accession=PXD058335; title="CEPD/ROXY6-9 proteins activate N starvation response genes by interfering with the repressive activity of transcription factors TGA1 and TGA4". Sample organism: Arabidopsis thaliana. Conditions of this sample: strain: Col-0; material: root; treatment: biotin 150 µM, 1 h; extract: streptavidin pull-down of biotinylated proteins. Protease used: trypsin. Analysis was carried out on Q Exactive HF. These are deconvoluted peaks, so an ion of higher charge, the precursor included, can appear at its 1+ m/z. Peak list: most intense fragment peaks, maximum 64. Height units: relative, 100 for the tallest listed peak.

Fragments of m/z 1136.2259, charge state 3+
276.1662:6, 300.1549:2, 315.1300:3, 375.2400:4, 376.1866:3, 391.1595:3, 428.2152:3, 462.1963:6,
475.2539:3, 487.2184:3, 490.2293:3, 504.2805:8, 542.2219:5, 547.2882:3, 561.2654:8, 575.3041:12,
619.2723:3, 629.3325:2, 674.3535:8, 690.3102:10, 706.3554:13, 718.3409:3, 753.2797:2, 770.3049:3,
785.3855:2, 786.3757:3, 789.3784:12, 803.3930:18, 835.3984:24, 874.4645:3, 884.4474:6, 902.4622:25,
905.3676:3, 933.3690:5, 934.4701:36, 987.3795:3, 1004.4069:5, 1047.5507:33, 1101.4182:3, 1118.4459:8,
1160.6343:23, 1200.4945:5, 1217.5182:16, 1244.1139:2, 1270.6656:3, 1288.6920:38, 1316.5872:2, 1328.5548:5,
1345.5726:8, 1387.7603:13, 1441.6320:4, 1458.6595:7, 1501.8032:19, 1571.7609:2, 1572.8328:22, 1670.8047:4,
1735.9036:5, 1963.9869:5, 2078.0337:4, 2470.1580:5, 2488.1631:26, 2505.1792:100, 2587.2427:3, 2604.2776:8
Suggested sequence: IADQFVEVPGGTN(+0.98)NNNYANVQLIVEMAEVTR
Confidence: 0.70
Other contenders: IADQFVEVPGGTNN(+0.98)NNYANVQLIVEMAEVTR (confidence 0.15)
These differ only in where the modification sits.
Measured neutral mass: 3405.656 Da
Interpreted peaks for the leading candidate:
276.1662:6 y2, 300.1549:2 b3, 315.1300:3 int. ADQ, 375.2400:4 ?, 376.1866:3 int. FVE, 391.1595:3 int. DQF, 428.2152:3 b4, 462.1963:6 int. ADQF,
475.2539:3 int. FVEV, 487.2184:3 ?, 490.2293:3 int. DQFV, 504.2805:8 y4, 542.2219:5 int. PGGTN(+0.98)N, 547.2882:3 ?, 561.2654:8 ?, 575.3041:12 ?,
619.2723:3 ?, 629.3325:2 ?, 674.3535:8 b6, 690.3102:10 ?, 706.3554:13 y6, 718.3409:3 ?, 753.2797:2 ?, 770.3049:3 ?,
785.3855:2 b7-H2O, 786.3757:3 ?, 789.3784:12 ?, 803.3930:18 b7, 835.3984:24 y7, 874.4645:3 a8, 884.4474:6 b8-H2O, 902.4622:25 b8,
905.3676:3 ?, 933.3690:5 ?, 934.4701:36 y8, 987.3795:3 ?, 1004.4069:5 ?, 1047.5507:33 y9, 1101.4182:3 ?, 1118.4459:8 ?,
1160.6343:23 y10, 1200.4945:5 ?, 1217.5182:16 ?, 1244.1139:2 ?, 1270.6656:3 ?, 1288.6920:38 y11, 1316.5872:2 ?, 1328.5548:5 ?,
1345.5726:8 ?, 1387.7603:13 y12, 1441.6320:4 ?, 1458.6595:7 ?, 1501.8032:19 y13, 1571.7609:2 ?, 1572.8328:22 y14, 1670.8047:4 ?,
1735.9036:5 y15, 1963.9869:5 y17, 2078.0337:4 y18, 2470.1580:5 ?, 2488.1631:26 y23-NH3, 2505.1792:100 ?, 2587.2427:3 y24-NH3, 2604.2776:8 y24